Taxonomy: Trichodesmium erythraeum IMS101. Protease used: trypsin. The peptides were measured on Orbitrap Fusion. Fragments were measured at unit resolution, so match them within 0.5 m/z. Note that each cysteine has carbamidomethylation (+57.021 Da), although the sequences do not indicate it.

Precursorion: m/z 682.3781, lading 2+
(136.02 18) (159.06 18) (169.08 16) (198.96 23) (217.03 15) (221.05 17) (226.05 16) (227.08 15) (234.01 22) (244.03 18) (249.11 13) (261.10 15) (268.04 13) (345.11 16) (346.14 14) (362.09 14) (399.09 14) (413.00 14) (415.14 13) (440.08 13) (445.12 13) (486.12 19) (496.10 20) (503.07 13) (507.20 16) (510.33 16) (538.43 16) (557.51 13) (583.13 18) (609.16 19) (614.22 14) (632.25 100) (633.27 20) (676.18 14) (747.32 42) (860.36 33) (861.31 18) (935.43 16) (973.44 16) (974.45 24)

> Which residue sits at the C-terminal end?
Lysine, K.

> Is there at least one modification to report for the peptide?
No, none to report.

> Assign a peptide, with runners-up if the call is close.
- AATFLLDPTSISK	99%

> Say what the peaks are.
- y6, 632.25
- y7, 747.32
- y8, 860.36
- y2, 234.01
- y6 13C, 633.27
- b5-H2O, 486.12
- y8 13C, 861.31
- b3, 244.03
- b3-H2O, 226.05
- y9, 973.44
- y2-NH3, 217.03
- y6-H2O, 614.22